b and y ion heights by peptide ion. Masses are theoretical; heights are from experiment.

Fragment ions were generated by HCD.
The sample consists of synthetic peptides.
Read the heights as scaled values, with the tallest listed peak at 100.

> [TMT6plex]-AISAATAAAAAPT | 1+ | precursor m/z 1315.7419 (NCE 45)
{217.118, 5} = y(2)
{301.207, 100} = b(1)
{414.291, 48} = b(2)
{501.323, 59} = b(3)
{572.361, 38} = b(4)
{643.398, 28} = b(5)
{744.445, 15} = b(6)
{815.482, 6} = b(7)
{886.520, 3} = b(8)

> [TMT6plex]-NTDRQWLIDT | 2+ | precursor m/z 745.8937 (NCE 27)
{344.213, 1} = b(1)
{348.177, 1} = y(3)
{422.727, 1} = b(5) 2+
{515.767, 4} = b(6) 2+
{560.288, 9} = b(3)
{572.309, 17} = b(7) 2+
{628.851, 31} = b(8) 2+
{686.365, 100} = b(9) 2+
{716.389, 3} = b(4)
{844.447, 1} = b(5)
{931.500, 11} = y(7)
{1030.527, 2} = b(6)
{1143.611, 4} = b(7)
{1147.574, 2} = y(9)
{1256.695, 2} = b(8)

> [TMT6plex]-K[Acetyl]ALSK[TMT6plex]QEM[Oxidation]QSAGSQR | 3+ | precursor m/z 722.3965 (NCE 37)
{175.119, 77} = y(1)
{303.178, 13} = y(2)
{390.210, 5} = y(3)
{400.276, 87} = b(1)
{447.231, 22} = y(4)
{471.313, 53} = b(2)
{514.847, 43} = b(5) 2+
{518.268, 23} = y(5)
{578.876, 52} = b(6) 2+
{584.397, 34} = b(3)
{605.300, 28} = y(6)
{643.398, 100} = b(7) 2+
{671.429, 22} = b(4)
{716.915, 12} = b(8) 2+
{733.359, 31} = y(7)
{780.945, 10} = b(9) 2+
{791.396, 5} = y(12) 2+
{824.461, 11} = b(10) 2+
{859.979, 9} = b(11) 2+
{883.457, 18} = y(14) 2+
{888.490, 8} = b(12) 2+
{932.006, 10} = b(13) 2+
{996.035, 12} = b(14) 2+

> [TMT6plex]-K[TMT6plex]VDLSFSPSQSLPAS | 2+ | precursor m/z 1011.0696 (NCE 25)
{274.140, 50} = y(3)
{387.224, 7} = y(4)
{587.428, 3} = b(1)
{618.374, 3} = b(7) 2+
{710.416, 3} = b(9) 2+
{774.445, 17} = b(10) 2+
{786.399, 21} = y(8)
{801.523, 7} = b(3)
{817.961, 36} = b(11) 2+
{873.431, 4} = y(9)
{874.503, 100} = b(12) 2+
{958.548, 10} = b(14) 2+
{1001.640, 3} = b(5)
{1148.708, 7} = b(6)
{1235.740, 18} = b(7)

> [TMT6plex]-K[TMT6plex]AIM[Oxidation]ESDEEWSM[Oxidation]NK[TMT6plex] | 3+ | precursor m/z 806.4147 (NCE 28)
{376.276, 38} = y(1)
{386.278, 25} = b(3) 2+
{459.796, 12} = b(4) 2+
{490.319, 50} = y(2)
{524.317, 25} = b(5) 2+
{567.833, 12} = b(6) 2+
{625.347, 50} = b(7) 2+
{637.354, 25} = y(3)
{689.868, 38} = b(8) 2+
{724.386, 62} = y(4)
{754.389, 100} = b(9) 2+
{847.429, 38} = b(10) 2+
{890.945, 12} = b(11) 2+
{910.465, 25} = y(5)

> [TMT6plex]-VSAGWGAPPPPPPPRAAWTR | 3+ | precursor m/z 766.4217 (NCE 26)
{175.119, 6} = y(1)
{329.239, 14} = b(1)
{416.271, 5} = b(2)
{487.308, 6} = b(3)
{526.293, 2} = y(9) 2+
{544.329, 4} = b(4)
{574.820, 6} = y(10) 2+
{623.346, 12} = y(11) 2+
{671.873, 11} = y(12) 2+
{720.399, 100} = y(13) 2+
{730.409, 6} = b(5)
{755.917, 2} = y(14) 2+
{784.428, 14} = y(15) 2+
{787.430, 7} = b(6)
{858.467, 59} = b(7)
{877.468, 4} = y(16) 2+
{905.979, 7} = y(17) 2+
{941.497, 4} = y(18) 2+
{955.520, 5} = b(8)
{985.013, 17} = y(19) 2+
{1245.685, 5} = y(11)

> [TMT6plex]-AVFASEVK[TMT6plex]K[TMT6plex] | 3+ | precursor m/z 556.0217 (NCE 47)
{301.207, 100} = b(1)
{367.270, 4} = y(2) 2+
{376.276, 94} = y(1)
{400.276, 64} = b(2)
{416.805, 9} = y(3) 2+
{524.842, 4} = y(5) 2+
{547.344, 32} = b(3)
{560.361, 7} = y(6) 2+
{618.381, 19} = b(4)
{633.895, 12} = y(7) 2+
{645.895, 2} = b(8) 2+
{683.429, 5} = y(8) 2+
{705.413, 13} = b(5)
{733.534, 10} = y(2)
{832.602, 5} = y(3)
{834.456, 22} = b(6)
{933.524, 8} = b(7)
{1048.677, 5} = y(5)
{1119.714, 5} = y(6)
{1266.782, 2} = y(7)